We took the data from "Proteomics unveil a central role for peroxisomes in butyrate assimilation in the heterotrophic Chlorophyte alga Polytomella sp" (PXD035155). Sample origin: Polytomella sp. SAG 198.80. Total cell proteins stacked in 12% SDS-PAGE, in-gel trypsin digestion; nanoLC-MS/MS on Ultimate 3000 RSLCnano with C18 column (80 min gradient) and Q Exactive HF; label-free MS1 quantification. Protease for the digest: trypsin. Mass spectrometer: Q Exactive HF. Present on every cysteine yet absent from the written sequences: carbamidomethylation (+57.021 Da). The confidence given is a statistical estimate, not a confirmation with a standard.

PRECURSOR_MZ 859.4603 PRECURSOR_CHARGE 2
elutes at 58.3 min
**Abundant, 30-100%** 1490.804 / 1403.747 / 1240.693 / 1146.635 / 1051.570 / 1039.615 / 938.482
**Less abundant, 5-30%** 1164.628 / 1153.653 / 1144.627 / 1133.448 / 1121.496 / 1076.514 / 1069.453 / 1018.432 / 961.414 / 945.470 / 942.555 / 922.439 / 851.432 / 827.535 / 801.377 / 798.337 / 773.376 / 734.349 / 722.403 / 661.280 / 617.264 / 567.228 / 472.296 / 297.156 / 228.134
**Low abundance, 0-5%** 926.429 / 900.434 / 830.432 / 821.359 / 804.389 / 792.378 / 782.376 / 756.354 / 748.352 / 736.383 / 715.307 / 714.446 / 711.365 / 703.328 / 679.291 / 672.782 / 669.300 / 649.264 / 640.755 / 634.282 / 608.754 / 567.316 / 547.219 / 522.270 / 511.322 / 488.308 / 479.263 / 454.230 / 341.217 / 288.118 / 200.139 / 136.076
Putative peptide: NLSYSNPDILEALLR (near certain, 99%)
Modifications: none; Monoisotopic mass: 1716.9046 Da; Share of listed intensity explained: 43%; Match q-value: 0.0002; Neutral mass: 1716.906 Da
Peak identities: 1039.615: y9, 1240.693: y11, 1490.804: y13, 1403.747: y12, 1153.653: y10, 827.535: y7, 297.156: b3-H2O, 942.555: y8, 228.134: b2, 200.139: a2, 714.446: y6, 136.076: immonium Y